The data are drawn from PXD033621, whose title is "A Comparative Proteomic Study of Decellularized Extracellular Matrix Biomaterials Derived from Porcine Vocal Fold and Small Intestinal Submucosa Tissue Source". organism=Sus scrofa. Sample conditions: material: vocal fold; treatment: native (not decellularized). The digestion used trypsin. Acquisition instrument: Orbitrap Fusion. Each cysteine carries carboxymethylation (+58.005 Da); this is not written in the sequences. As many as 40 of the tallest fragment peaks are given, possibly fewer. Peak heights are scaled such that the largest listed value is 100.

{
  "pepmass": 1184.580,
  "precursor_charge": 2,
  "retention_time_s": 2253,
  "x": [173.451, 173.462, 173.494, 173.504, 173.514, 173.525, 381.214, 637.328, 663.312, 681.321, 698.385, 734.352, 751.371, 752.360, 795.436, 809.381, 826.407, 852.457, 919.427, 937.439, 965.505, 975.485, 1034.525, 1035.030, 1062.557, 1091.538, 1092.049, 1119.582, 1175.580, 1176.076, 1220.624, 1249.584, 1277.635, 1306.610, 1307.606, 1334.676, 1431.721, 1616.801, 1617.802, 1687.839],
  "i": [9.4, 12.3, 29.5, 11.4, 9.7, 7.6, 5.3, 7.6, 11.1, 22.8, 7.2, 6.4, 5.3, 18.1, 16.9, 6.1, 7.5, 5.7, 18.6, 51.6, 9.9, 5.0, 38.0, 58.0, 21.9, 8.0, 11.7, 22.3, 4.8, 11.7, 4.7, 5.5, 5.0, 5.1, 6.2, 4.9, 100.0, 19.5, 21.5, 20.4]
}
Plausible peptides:
  GEGGPP[Oxidation]GIAGQPGGTGPP[Oxidation]GPP[Oxidation]GPQGVK | 65%
  something else | 35%
Neutral mass: 2367.145 Da
Identified fragments:
ion	m/z
PP[Oxidation]GI internal	381.214
b8-H2O	663.312
b8	681.321
y7	698.385
b9-H2O	734.352
b9	752.360
y8	795.436
b10	809.381
y9	852.457
b11-H2O	919.427
b11	937.439
y10	965.505
y23(2+)	1034.525
y23(2+) isotope	1035.030
y11	1062.557
y25(2+)	1091.538
y25(2+) isotope	1092.049
y12	1119.582
precursor-H2O(2+)	1175.580
precursor-NH3(2+)	1176.076
y13	1220.624
b15	1249.584
y14	1277.635
b16	1306.610
b16 isotope	1307.606
y15	1334.676
y16	1431.721
y18	1616.801
y18 isotope	1617.802
y19	1687.839